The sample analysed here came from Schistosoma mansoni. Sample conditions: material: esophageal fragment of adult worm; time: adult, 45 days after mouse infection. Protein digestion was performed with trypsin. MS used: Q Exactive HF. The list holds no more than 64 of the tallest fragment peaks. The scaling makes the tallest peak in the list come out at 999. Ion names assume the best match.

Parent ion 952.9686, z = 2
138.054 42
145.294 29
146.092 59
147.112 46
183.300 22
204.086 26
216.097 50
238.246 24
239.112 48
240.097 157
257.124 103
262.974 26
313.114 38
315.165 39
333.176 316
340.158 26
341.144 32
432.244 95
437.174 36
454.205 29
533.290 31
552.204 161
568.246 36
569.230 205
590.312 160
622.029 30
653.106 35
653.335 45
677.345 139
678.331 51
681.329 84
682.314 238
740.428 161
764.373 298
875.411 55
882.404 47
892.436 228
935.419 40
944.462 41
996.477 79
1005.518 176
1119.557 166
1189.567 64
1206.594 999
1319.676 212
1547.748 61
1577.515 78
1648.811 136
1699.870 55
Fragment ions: 147.112 -> y(1)+ +K, 333.176 -> y(3)+ +GE, 432.244 -> y(4)+ +V, 533.290 -> y(5)+ +T, 590.312 -> y(6)+ +G, 677.345 -> y(7)+ +S, 764.373 -> y(8)+ +S, 892.436 -> y(9)+ +Q, 1005.518 -> y(10)+ +I, 1119.557 -> y(11)+ +N, 1206.594 -> y(12)+ +S, 1319.676 -> y(13)+ +I, 1547.748 -> y(15)+ +NN, 1648.811 -> y(16)+ +T, 257.124 -> b(2)+ +QQ, 315.165 -> y(3)-H2O+, 875.411 -> y(9)-NH3+, 1189.567 -> y(12)-NH3+, 239.112 -> b(2)-H2O+, 240.097 -> b(2)-NH3+, 340.158 -> b(3)-H2O+, 341.144 -> b(3)-NH3+, 454.205 -> b(4)-H2O+, 568.246 -> b(5)-H2O+, 569.230 -> b(5)-NH3+, 681.329 -> b(6)-H2O+, 682.314 -> b(6)-NH3+, 882.404 -> b(8)-H2O+, 996.477 -> b(9)-NH3+, 216.097 -> internal-TN
Peptide call: QQTNNISNIQSSGTVGEK
Estimated probability: 0.99
Mods: none | Molecular formula: C76H129N25O32 | Calculated monoisotopic mass: 1903.9235 Da | Share of listed intensity explained: 81% | Bond coverage: 14 of 17 | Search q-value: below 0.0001 | Residues the ladder does not order: G16-E17